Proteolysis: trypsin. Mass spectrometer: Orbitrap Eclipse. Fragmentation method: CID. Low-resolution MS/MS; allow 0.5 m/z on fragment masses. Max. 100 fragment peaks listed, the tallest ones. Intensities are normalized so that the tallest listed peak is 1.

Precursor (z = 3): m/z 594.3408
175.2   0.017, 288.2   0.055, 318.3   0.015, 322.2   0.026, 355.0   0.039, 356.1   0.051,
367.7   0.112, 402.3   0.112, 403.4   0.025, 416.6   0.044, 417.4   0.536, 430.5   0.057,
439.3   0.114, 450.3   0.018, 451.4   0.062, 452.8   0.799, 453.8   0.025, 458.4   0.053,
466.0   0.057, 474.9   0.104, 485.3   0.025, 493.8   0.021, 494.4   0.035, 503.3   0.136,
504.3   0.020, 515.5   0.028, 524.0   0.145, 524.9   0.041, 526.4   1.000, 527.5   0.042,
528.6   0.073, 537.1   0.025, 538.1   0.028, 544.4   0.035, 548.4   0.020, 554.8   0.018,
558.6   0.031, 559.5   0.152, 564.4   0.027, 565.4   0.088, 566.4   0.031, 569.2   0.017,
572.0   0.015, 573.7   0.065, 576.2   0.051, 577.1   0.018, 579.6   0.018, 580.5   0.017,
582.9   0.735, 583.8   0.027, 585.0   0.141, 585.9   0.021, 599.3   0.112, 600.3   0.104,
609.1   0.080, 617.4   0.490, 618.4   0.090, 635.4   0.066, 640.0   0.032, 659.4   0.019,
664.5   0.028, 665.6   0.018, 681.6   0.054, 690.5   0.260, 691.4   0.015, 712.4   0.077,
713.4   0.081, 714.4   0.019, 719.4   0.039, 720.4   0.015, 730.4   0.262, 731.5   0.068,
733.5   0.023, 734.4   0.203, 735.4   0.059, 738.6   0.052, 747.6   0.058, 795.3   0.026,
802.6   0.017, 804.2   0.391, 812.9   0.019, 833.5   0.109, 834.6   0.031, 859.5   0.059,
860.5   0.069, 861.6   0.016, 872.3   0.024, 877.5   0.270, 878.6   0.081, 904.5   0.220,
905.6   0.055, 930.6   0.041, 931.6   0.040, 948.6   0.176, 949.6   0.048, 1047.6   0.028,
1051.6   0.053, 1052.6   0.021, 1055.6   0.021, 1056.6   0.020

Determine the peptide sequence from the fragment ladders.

The precursor m/z of 594.3408 at charge 3+ translates to a neutral mass of 1780.001 Da.

y series, read from the C-terminus, beginning at water plus a proton (19.018):
y1 175.2: +156.2 = R
y2 288.2: +113.0 = L/I
y3 402.3: +114.1 = N
y4 503.3: +101.0 = T
y5 617.4: +114.1 = N
y6 730.4: +113.0 = L/I
y7 877.5: +147.1 = F
y8 948.6: +71.1 = A
y9 1047.6: +99.0 = V
Whole peptide (MH+) minus the last y ion: 733.4 = an open gap

The b ladder begins at 1.007 (a proton) and is read from the N-terminus:
b? 635.4: +634.4 = an open gap
b? 734.4: +99.0 = V
b? 833.5: +99.1 = V
b? 904.5: +71.0 = A
b? 1051.6: +147.1 = F

Together the steps give {634.4}VVAFLNTNLR, with each open stretch written as its mass. I and L are not distinguished.

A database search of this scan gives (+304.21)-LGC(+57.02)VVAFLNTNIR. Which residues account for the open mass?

The gap of 634.4 is (+304.21)-LGC(+57.02), calculated 634.343.
The peptide's calculated mass is 1779.999 Da.

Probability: 0.99
What each peak is: 526.4 (b7^2); 452.8 (b6^2); 582.9 (b8^2); 417.4 (b5^2); 617.4 (y5); 804.2 (b12^2); 877.5 (y7); 730.4 (y6); 690.5 (b10^2); 904.5 (b6); 734.4 (b4); 948.6 (y8); 503.3 (y4); 439.3 (y7^2); 599.3 (y5-18); 402.3 (y3); 367.7 (b4^2); 833.5 (b5); 474.9 (y8^2); 618.4 (y5 M+1); 713.4 (y6-17); 878.6 (y7 M+1); 731.5 (y6 M+1); 635.4 (b3); 735.4 (b4 M+1); 905.6 (b6 M+1); 288.2 (y2); 1051.6 (b7); 949.6 (y8 M+1); 834.6 (b5 M+1); 1047.6 (y9); 403.4 (y3 M+1); 485.3 (y4-18); 1052.6 (b7 M+1); 504.3 (y4 M+1); 714.4 (y6-17 M+1); 175.2 (y1)